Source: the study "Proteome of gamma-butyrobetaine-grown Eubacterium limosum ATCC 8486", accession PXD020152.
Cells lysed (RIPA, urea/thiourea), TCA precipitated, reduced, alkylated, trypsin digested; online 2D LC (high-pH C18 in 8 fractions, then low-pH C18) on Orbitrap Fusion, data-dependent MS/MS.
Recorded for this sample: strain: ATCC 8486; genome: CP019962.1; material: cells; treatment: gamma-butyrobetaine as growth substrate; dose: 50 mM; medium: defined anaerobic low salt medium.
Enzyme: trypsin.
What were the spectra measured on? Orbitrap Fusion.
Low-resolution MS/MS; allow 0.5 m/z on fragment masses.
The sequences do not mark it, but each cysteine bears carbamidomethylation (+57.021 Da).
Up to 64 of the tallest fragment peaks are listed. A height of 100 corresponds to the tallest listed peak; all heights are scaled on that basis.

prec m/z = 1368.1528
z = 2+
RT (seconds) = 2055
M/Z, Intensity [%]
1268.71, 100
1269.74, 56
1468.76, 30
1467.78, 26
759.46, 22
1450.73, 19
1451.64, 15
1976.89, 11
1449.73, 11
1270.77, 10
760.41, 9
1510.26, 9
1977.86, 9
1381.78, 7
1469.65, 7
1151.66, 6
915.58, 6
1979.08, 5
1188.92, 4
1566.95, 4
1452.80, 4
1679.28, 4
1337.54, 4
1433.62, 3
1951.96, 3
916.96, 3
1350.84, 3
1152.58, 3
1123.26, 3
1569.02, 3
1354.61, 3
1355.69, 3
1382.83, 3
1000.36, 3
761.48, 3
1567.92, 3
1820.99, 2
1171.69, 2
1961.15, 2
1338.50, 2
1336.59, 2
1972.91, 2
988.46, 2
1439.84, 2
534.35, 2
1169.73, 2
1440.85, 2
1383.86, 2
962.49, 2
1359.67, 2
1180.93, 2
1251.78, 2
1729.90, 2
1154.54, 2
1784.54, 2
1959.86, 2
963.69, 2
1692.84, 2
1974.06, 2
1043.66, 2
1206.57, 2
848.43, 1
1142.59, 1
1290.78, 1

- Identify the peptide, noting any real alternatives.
  EFVDLCNQYGGAIPGAQGVPENMLR
Estimated confidence: 99%
Alternatives: -

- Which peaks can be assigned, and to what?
  759.46,y6
760.41,y6+i
915.58,y8
988.46,b8-H2O
1043.66,y9
1123.26,y21^2
1151.66,b9-H2O
1169.73,b9
1171.69,y11
1268.71,y12
1269.74,y12+i
1336.59,b12-H2O
1337.54,b12-NH3
1338.50,b12-NH3+i
1354.61,b12
1355.69,b12+i
1381.78,y13
1382.83,y13+i
1449.73,b13-H2O
1450.73,b13-NH3
1451.64,b13-NH3+i
1467.78,b13
1566.95,y16
1567.92,y16+i
1692.84,b16
1820.99,b17
1976.89,b19
1977.86,b19+i

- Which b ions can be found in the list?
  b9, b12, b13, b16, b17 and b19.